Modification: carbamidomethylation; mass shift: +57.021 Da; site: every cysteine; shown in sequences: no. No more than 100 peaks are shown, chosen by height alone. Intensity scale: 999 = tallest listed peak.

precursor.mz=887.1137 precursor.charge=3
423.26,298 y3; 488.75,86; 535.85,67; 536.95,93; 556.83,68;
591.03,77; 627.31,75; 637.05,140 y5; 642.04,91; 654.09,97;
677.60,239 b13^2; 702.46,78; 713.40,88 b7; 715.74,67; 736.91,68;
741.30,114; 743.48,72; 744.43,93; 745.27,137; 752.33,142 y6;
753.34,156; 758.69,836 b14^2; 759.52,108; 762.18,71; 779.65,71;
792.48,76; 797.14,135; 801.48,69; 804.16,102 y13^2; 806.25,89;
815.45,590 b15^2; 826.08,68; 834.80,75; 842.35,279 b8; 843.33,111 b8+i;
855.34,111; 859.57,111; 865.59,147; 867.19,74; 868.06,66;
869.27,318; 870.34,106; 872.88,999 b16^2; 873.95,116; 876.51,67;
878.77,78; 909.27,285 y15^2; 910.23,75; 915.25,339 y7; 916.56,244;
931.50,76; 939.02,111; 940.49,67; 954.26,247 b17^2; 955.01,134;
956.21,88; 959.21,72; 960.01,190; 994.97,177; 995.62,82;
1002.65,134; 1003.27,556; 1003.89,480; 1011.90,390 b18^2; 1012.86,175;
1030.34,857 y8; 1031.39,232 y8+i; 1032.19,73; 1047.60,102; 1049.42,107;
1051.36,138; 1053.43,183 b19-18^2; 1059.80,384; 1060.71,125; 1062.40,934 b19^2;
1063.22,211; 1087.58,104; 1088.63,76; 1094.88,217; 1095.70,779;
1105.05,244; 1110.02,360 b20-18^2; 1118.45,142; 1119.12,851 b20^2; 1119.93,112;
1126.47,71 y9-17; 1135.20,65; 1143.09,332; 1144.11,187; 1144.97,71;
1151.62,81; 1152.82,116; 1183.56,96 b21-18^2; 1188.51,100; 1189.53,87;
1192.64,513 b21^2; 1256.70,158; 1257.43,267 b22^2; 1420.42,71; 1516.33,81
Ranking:
* SKVIDGLEPITAEYLDYDTLM[Oxidation]EK, probability 0.99
Modifications: oxidation on M21
Chemical formula: C118H187N25O42S
Error: +7.8 ppm
Explained intensity: 48%
Cleavages seen: 13 of 22
Residues whose order the peaks leave open: S1-L7, P9-I10, T11-E13

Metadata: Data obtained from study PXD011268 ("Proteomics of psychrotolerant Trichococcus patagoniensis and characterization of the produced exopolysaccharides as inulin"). organism=Trichococcus patagoniensis. Experimental condition: strain: DSM 18806T; material: cells; treatment: growth at 0 °C; extract: French press lysate, in-gel tryptic digest; fraction: gel slice b. Digestion protease: trypsin. The instrument was LTQ Orbitrap, and the fragmentation method was CID. Expect fragment mass errors of up to 0.5 m/z.